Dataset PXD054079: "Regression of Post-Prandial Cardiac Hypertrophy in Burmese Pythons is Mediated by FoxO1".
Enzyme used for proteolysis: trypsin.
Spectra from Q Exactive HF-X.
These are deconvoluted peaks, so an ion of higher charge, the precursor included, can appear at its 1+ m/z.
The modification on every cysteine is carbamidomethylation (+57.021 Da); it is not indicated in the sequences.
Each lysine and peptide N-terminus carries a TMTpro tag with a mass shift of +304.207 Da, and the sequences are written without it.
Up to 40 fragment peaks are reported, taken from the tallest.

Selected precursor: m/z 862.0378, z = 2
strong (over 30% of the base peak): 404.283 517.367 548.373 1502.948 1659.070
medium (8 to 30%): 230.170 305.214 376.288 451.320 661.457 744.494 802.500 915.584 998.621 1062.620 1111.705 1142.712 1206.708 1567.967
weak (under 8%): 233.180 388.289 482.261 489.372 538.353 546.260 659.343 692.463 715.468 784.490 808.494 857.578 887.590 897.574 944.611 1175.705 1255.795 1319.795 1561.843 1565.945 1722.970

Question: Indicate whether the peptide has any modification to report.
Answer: Yes, report oxidation on M7.

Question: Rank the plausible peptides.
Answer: VLPTSLM(ox)LPK
Confidence: confident
Other possibilities: none found

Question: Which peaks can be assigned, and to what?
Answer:
ion	m/z
tag ion	305.214
a1	376.288
b1	404.283
y1	451.320
a2	489.372
b2	517.367
internal PTSLM(ox)	546.260
y2	548.373
internal PTSLM(ox)L	659.343
y3	661.457
b4	715.468
y4-64	744.494
b5-18	784.490
b5	802.500
y4	808.494
y5-64	857.578
a6	887.590
b6-18	897.574
b6	915.584
y6-64	944.611
b7-64	998.621
b7	1062.620
b8-64	1111.705
y8-64	1142.712
b8	1175.705
y8	1206.708
y9-64	1255.795
y9	1319.795